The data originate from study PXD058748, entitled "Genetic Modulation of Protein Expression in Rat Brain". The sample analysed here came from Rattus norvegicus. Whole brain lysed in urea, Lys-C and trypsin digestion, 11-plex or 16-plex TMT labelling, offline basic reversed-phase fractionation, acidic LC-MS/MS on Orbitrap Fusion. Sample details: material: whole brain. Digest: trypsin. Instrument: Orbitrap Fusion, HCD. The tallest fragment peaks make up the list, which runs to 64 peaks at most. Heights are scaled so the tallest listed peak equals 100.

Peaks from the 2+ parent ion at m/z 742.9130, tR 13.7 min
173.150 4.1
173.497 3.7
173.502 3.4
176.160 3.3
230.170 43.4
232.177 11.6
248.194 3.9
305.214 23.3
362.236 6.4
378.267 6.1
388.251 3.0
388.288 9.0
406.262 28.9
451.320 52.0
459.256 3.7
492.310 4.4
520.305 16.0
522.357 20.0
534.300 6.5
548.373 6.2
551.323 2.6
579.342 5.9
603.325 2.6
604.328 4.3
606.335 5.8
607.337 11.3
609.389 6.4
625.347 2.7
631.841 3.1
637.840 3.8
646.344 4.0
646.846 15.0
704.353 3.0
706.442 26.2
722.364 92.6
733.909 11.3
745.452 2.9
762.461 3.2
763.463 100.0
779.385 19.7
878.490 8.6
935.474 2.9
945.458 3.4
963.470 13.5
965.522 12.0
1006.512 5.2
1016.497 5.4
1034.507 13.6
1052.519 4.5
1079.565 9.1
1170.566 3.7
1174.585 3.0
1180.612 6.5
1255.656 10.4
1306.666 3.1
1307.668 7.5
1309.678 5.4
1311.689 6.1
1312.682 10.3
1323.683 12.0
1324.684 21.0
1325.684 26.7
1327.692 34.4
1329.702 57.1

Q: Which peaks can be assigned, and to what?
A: y1 (451.320) | y2 (522.357) | y3 (609.389) | y4 (706.442) | y5 (763.463) | y6 (878.490) | y7 (965.522) | y8 (1079.565) | b1 (406.262) | b2 (520.305) | b3 (607.337) | b4 (722.364) | b5 (779.385) | b7 (963.470) | b8 (1034.507) | y5-H2O (745.452) | b4-H2O (704.353) | b7-H2O (945.458) | b8-H2O (1016.497) | a1 (378.267) | a2 (492.310) | a3 (579.342) | a7 (935.474) | a8 (1006.512) | p-H2O^2 (733.909) | intact tag (305.214)

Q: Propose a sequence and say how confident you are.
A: [TMTpro]-TNSDGPSAK[TMTpro]
Match confidence: confident, 99%
Not ruled out: nothing close

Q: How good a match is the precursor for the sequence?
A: Compared with the calculated m/z (742.9137), the error amounts to -0.9 ppm.

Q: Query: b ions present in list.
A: b1, b2, b3, b4, b5, b7 and b8.

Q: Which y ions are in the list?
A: y1, y2, y3, y4, y5, y6, y7 and y8.